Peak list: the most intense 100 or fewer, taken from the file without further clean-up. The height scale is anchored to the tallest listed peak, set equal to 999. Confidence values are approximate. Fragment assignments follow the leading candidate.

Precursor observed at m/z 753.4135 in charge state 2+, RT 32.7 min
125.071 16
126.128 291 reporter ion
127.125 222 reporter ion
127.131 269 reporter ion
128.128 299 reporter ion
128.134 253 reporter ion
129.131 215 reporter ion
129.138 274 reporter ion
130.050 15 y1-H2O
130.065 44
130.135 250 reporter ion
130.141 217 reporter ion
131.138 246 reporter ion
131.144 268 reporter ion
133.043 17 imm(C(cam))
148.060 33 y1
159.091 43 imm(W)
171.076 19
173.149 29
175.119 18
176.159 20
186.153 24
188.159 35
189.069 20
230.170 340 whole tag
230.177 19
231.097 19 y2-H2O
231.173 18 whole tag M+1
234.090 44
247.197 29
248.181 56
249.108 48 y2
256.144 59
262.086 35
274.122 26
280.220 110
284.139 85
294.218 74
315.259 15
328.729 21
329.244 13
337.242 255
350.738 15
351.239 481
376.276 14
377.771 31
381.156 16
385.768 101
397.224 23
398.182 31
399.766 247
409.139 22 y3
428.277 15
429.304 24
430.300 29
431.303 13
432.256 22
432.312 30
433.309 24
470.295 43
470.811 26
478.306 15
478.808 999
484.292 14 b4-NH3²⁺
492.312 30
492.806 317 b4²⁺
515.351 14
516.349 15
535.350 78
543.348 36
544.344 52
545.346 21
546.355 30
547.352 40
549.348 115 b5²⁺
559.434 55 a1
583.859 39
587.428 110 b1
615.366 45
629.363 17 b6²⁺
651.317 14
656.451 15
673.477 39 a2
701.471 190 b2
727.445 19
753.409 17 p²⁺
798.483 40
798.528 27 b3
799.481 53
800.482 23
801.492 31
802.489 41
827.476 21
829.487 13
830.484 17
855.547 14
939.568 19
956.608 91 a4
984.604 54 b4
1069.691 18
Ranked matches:
  (tmt)-K(tmt)NPWLC(cam)TE, 0.99
Modified residues: a TMT 6/10/11-plex tag on the N-terminus, a TMT 6/10/11-plex tag on K1 and carbamidomethylation on C6
Formula: C62[13C]8H110N14[15N]2O18S
Calculated monoisotopic mass: 1504.8114 Da
Share of listed intensity explained: 52%
Protein match: Septin-11 (Septin11, B3GNI6)
Position in protein: 424-431
Order not fixed by the main ion series: none

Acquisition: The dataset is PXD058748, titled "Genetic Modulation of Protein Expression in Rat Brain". The biological material was derived from Rattus norvegicus. Sample details: material: whole brain. The digestion used trypsin. Instrument used: Orbitrap Fusion. Fragmentation used: HCD.